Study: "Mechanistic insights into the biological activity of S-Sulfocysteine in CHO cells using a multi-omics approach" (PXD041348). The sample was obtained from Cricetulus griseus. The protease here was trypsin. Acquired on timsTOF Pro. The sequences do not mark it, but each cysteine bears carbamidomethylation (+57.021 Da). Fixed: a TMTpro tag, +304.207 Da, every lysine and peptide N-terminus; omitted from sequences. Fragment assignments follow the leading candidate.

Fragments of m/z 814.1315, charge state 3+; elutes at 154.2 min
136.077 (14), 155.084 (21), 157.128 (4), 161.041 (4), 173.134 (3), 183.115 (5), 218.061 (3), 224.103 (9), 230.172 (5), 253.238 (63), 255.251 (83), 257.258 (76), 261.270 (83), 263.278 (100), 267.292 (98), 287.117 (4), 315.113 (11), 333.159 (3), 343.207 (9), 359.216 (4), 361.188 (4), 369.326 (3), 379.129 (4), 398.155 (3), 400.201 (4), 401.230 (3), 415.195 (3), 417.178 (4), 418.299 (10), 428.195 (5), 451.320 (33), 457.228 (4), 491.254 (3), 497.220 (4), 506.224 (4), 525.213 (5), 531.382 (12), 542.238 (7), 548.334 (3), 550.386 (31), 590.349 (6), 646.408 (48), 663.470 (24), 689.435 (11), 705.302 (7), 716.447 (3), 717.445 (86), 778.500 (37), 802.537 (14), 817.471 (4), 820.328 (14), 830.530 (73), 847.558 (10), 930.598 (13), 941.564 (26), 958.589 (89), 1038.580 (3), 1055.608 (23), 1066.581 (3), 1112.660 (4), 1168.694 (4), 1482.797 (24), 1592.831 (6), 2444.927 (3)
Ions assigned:
136.08  Imm-Y
218.06  internal-GC
315.11  internal-PGC
418.30  b1
428.20  internal-PGCI
451.32  y1
506.22  internal-INYD
531.38  b2
542.24  internal-PGCIN
550.39  y2
646.41  b3
663.47  y3
705.30  internal-PGCINY
717.45  b4
778.50  y4
802.54  a5
830.53  b5
930.60  a6
941.56  y5
958.59  b6
1038.58  y6-NH3
1055.61  y6
1112.66  b8
1168.69  y7
1482.80  y10
1592.83  y11-H2O
Call: LIDAIQPGCINYDLVK
Match confidence: 99%
Calculated monoisotopic mass: 2439.3693 Da; Intensity explained: 47%; Bond coverage: 14 of 15